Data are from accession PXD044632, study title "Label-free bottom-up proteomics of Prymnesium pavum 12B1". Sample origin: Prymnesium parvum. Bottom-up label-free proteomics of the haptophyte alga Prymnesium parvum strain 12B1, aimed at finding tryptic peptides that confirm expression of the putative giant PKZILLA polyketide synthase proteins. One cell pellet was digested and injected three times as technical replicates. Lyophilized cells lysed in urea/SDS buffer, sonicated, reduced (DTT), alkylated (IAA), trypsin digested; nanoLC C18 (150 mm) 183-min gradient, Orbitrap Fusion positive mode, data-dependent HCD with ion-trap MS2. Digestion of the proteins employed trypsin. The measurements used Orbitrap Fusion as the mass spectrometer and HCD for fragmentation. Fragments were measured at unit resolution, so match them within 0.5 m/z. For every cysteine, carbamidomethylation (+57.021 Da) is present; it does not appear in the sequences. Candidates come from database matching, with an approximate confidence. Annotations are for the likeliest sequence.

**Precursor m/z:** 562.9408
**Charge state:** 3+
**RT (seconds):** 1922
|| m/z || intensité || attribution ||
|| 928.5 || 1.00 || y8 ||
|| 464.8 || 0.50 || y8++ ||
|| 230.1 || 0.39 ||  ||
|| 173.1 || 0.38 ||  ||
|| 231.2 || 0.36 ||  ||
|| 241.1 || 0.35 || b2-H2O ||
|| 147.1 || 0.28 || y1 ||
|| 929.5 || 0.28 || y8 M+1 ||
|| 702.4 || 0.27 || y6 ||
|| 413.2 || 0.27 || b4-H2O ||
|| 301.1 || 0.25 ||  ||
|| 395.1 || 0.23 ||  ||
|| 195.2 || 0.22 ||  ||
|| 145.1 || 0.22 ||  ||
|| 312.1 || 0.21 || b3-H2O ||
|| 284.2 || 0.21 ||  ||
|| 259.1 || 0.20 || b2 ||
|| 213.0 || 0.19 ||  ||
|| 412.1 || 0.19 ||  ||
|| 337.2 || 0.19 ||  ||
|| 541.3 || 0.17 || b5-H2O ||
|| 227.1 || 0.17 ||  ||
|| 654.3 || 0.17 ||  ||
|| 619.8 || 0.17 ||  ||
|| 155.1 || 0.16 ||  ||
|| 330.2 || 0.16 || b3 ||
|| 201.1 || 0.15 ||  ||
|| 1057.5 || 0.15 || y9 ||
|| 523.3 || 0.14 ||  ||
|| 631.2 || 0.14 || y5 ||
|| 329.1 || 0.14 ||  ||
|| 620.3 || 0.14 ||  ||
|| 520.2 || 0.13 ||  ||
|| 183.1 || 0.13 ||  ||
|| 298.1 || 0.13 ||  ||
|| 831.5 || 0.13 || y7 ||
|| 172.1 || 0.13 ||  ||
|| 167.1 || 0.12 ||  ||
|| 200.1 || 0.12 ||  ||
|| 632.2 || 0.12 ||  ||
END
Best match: EEATQAEPEANELKK
Confidence: near certain, 99%
Modified residues: none; Share of listed intensity explained: 45%; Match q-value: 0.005; Protein: Uncharacterized protein (AB1Y20_014766, A0AB34IEA7); Location: 125-139; Species: Prymnesium parvum; Neutral mass: 1685.801 Da